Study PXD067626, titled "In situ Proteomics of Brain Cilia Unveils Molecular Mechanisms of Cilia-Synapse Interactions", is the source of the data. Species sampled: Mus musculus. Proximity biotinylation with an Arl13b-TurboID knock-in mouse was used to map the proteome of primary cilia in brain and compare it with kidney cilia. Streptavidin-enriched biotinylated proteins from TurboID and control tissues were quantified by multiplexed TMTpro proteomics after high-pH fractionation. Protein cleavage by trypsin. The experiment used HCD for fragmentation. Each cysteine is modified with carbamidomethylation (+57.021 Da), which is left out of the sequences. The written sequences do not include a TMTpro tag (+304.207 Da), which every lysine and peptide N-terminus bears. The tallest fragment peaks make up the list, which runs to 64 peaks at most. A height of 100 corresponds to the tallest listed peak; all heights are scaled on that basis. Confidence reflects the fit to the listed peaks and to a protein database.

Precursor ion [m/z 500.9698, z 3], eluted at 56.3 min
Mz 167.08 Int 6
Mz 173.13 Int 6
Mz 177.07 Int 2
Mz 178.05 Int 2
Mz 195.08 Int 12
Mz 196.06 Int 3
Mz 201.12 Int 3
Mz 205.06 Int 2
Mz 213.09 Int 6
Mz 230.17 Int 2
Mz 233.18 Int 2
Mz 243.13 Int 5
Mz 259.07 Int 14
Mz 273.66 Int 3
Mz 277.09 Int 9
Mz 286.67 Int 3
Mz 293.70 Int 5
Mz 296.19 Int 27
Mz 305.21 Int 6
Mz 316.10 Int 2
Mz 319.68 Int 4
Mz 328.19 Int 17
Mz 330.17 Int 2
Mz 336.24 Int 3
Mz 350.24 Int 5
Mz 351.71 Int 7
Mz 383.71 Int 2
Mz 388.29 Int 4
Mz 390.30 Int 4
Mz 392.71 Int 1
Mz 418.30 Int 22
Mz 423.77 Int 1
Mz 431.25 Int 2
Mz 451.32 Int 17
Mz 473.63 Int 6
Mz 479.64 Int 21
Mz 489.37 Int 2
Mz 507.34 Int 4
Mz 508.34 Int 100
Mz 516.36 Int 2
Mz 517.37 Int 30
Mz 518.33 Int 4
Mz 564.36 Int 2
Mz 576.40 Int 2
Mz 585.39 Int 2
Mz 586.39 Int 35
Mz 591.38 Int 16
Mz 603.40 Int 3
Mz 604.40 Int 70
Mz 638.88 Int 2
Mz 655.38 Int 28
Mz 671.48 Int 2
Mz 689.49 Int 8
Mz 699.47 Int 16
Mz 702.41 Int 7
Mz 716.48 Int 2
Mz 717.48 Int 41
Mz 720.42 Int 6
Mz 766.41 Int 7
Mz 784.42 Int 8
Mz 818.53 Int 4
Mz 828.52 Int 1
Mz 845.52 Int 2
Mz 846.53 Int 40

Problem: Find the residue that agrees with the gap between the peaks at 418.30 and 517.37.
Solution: The step is 99.07; valine (V) has residue mass 99.07 and matches it.

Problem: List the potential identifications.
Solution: LVSLEM(+15.99)GK
P(correct): 0.99

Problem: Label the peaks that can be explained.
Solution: 173.13 = int. SL-CO, 177.07 = int. M(+15.99)G-CO, 201.12 = int. SL, 205.06 = int. M(+15.99)G, 243.13 = int. LE, 259.07 = int. EM(+15.99)-H2O, 277.09 = int. EM(+15.99), 296.19 = y3-CH4SO++, 305.21 = tag ion, 319.68 = y3-NH3++, 328.19 = y3++, 330.17 = int. SLE, 383.71 = y4-H2O++, 390.30 = a1, 392.71 = y4++, 418.30 = b1, 451.32 = y1, 479.64 = p-CH4SO+++, 489.37 = a2, 508.34 = y2, 517.37 = b2, 576.40 = a3, 586.39 = b3-H2O, 591.38 = y3-CH4SO, 604.40 = b3, 655.38 = y3, 689.49 = a4, 699.47 = b4-H2O, 717.48 = b4, 720.42 = y4-CH4SO, 766.41 = y4-H2O, 784.42 = y4, 818.53 = a5, 828.52 = b5-H2O, 846.53 = b5